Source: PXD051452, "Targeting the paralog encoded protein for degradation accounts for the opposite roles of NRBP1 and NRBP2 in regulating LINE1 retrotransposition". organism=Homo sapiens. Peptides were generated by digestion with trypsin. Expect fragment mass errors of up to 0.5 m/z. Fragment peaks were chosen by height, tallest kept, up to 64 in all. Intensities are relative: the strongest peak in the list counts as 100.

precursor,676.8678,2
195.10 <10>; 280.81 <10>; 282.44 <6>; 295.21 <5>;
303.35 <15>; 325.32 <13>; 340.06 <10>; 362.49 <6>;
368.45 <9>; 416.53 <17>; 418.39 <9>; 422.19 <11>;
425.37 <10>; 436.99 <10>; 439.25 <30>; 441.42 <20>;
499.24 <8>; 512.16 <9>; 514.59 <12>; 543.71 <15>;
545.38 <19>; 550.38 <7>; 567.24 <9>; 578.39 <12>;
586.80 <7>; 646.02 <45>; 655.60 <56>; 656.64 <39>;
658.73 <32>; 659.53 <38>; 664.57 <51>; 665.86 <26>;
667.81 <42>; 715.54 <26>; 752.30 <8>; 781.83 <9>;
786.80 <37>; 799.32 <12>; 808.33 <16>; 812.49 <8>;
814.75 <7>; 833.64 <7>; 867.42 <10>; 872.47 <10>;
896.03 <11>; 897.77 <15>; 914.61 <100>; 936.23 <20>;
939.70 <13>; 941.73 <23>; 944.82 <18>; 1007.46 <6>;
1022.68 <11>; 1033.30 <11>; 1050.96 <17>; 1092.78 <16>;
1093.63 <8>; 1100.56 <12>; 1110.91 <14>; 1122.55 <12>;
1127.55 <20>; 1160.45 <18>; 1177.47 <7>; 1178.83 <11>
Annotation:
| m/z | ion |
|---|---|
| 303.35 | y2 +QR |
| 416.53 | y3 +I |
| 545.38 | y4 +E |
| 786.80 | y6 +IQ |
| 914.61 | y7 +Q |
| 1127.55 | y9 +NV |
| 340.06 | b3 +[+26.0157]-QAN |
| 439.25 | b4 +V |
| 567.24 | b5 +Q |
| 808.33 | b7 +IQ |
| 1178.83 | b10 +EIQ |
| 422.19 | b4-NH3 |
| 550.38 | b5-NH3 |
| 667.81 | precursor-H2O++ |
Proposed peptides:
- [+26.0157]-QANVQIQEIQR [85%]
PTMs: an acetaldehyde adduct on the N-terminus
Calculated mass: 1351.7208 Da
Precursor mass error: +0.2 ppm
Intensity explained: 30%
Backbone bonds with an ion: 8 of 10
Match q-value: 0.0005
Protein's organism: Homo sapiens
Observed mass: 1351.721 Da